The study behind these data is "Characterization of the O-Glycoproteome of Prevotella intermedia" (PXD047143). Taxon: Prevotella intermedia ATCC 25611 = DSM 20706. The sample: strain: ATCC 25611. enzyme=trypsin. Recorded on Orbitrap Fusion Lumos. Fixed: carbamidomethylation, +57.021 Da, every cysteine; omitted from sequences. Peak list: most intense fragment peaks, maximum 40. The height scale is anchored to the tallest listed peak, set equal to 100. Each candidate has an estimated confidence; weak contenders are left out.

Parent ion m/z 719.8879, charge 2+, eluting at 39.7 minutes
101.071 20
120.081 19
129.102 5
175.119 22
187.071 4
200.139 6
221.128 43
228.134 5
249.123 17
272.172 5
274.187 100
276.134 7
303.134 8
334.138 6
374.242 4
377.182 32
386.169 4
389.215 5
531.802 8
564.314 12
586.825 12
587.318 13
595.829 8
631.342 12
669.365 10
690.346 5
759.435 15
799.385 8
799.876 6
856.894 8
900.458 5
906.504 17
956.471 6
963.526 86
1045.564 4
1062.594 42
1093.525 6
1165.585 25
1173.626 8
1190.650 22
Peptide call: TFQVGFKLEDVR
Certainty: 0.99
Modifications: none
Chemical formula: C66H103N17O19
Error: -0.3 ppm
Matched intensity: 86%
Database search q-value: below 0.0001
Interpreted peaks:
101.071: imm Q
120.081: imm F
175.119: y1+
200.139: internal QV-CO
221.128: a2+
228.134: internal QV
249.123: b2+
274.187: y2+
276.134: internal FQ
377.182: b3+
389.215: y3+
531.802: y9++
586.825: y10-H2O++
587.318: y10-NH3++
595.829: y10++
631.342: y5+
669.365: y11++
759.435: y6+
906.504: y7+
963.526: y8+
1045.564: y9-NH3+
1062.594: y9+
1165.585: b10+
1173.626: y10-NH3+
1190.650: y10+